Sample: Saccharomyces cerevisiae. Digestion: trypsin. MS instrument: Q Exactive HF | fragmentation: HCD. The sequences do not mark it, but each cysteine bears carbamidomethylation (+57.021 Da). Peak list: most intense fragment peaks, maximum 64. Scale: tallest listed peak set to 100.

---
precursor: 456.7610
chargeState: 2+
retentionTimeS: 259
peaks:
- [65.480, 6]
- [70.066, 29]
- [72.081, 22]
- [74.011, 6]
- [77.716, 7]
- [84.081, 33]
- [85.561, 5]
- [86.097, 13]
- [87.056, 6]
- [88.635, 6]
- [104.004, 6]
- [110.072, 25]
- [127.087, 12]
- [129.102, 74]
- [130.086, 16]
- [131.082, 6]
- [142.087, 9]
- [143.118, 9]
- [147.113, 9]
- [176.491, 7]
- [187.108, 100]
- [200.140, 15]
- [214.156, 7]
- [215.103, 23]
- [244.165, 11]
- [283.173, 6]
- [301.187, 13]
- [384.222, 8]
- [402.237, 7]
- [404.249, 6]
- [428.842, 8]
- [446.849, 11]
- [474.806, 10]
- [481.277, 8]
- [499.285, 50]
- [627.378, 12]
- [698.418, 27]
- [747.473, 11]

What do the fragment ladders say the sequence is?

The precursor ion at m/z 456.7610 carries charge 2+, so its neutral mass is 911.507 Da.

y series, reading in from the C-terminus, initial value water plus a proton (19.018):
y1 147.113: +128.095 = K
y2 244.165: +97.052 = P
y3 301.187: +57.022 = G
y4 402.237: +101.050 = T
y5 499.285: +97.048 = P
y6 627.378: +128.093 = K
y7 698.418: +71.040 = A
MH+ minus the last y ion: 214.10 = a gap consistent with D + V

The steps fix {214.10}AKPTGPK, where a mass stands for residues that they leave open.

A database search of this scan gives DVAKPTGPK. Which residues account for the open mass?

DV weighs 214.095, for the gap of 214.10.
Calculated mass 911.508 Da; observed 911.507 Da.

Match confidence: 0.99
Fragment assignments: 187.108 is a2, 129.102 is y1-H2O, 499.285 is y5, 84.081 is immonium K-NH3, 70.066 is immonium P, 698.418 is y7, 215.103 is b2, 72.081 is immonium V, 130.086 is y1-NH3, 200.140 is int AK, 301.187 is y3, 627.378 is y6, 244.165 is y2, 147.113 is y1, 481.277 is y5-H2O, 384.222 is y4-H2O, 402.237 is y4